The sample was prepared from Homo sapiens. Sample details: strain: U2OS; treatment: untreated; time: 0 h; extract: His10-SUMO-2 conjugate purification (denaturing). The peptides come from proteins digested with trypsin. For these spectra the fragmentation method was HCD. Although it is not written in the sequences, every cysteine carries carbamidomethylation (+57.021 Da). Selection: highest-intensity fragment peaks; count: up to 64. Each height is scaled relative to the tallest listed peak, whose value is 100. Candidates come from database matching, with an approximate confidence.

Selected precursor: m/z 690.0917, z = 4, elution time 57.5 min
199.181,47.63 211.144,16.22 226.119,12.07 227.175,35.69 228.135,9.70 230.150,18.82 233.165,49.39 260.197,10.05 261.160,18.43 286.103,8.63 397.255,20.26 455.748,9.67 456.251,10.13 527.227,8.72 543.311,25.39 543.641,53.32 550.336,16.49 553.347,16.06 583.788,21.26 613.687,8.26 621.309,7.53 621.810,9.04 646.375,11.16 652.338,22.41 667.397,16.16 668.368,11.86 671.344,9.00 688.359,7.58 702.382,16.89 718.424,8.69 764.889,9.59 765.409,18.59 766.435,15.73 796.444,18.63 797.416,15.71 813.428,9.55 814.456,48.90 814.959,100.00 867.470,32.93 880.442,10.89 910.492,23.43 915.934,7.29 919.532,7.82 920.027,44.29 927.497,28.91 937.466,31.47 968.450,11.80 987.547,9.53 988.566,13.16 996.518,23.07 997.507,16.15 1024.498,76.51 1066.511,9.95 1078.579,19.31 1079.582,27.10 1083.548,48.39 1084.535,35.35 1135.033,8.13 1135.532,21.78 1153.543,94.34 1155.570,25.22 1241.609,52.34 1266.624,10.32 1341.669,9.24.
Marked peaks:
y2: 260.197
y3: 397.255
y5: 553.347
y6: 667.397
y7: 796.444
y8: 867.470
y9: 996.518
y10: 1083.548
y12: 1241.609
y12^2: 621.309
y15^2: 764.889
b2: 261.160
b6: 702.382
b8: 927.497
y10-17: 1066.511
a2: 233.165
int. DPQW: 527.227
y12^2+i: 621.810
Candidate: IFTKPDPQWDSTVSASEAENGVHLK via the M+1 peak
Assignment confidence: 0.45
Alternatives: IFTKPDPQWDSTVSASEAEN[Deamidated]GVHLK - 0.40; anything else - 0.15